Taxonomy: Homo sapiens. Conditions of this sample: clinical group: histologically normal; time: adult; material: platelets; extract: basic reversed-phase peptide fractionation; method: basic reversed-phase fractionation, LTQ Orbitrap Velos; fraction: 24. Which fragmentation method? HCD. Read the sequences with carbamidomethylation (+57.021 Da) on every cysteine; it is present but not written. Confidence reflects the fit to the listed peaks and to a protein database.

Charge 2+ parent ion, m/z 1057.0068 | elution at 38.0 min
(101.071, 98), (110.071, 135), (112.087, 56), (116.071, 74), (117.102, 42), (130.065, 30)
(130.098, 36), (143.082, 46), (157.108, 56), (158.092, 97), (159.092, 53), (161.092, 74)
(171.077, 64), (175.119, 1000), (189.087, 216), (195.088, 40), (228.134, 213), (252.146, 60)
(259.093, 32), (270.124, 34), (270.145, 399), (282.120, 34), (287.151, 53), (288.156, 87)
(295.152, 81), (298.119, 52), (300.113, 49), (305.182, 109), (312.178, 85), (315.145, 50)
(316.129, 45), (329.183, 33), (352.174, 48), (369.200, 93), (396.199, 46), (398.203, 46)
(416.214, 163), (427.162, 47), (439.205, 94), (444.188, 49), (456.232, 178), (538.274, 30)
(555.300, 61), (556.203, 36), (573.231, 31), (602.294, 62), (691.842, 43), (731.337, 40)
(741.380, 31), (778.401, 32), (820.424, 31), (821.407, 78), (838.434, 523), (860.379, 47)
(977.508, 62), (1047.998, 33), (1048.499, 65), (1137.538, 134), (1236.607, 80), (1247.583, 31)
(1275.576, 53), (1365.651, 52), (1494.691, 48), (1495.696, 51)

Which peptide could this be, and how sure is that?
STVQWEEVCRPWVSGHR, high

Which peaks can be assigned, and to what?
101.071  immonium Q
110.071  immonium H
112.087  immonium R-NH3
157.108  y1-H2O
158.092  y1-NH3
159.092  immonium W
161.092  a2
171.077  b2-H2O
175.119  y1
189.087  b2
195.088  internal GH
228.134  internal VQ
259.093  internal EE
270.145  b3-H2O
282.120  internal SGH
287.151  internal QW-CO
288.156  b3
295.152  y2-NH3
298.119  internal WE-H2O
312.178  y2
315.145  internal QW
316.129  internal WE
329.183  internal TVQ
352.174  y3-NH3
369.200  y3
398.203  b4-H2O
416.214  b4
439.205  y4-NH3
444.188  internal QWE
456.232  y4
538.274  y5-NH3
555.300  y5
573.231  internal QWEE
602.294  b5
691.842  y11++
731.337  b6
741.380  y6
820.424  y7-H2O
821.407  y7-NH3
838.434  y7
860.379  b7
977.508  y8-NH3
1047.998  prec-H2O++
1048.499  prec-NH3++
1137.538  y9-NH3
1236.607  y10-NH3
1247.583  a10
1275.576  b10
1365.651  y11-NH3
1494.691  y12-NH3
1495.696  y12-NH3 isotope

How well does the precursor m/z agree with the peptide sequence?
m/z (calc) = 1057.0052; error = +1.5 ppm.

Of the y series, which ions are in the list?
y1, y2, y3, y4, y5, y6, y7 and y11.

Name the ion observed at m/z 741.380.
m/z 741.380 is assigned as y6, that is, the last 6 residues (WVSGHR), charge 1+.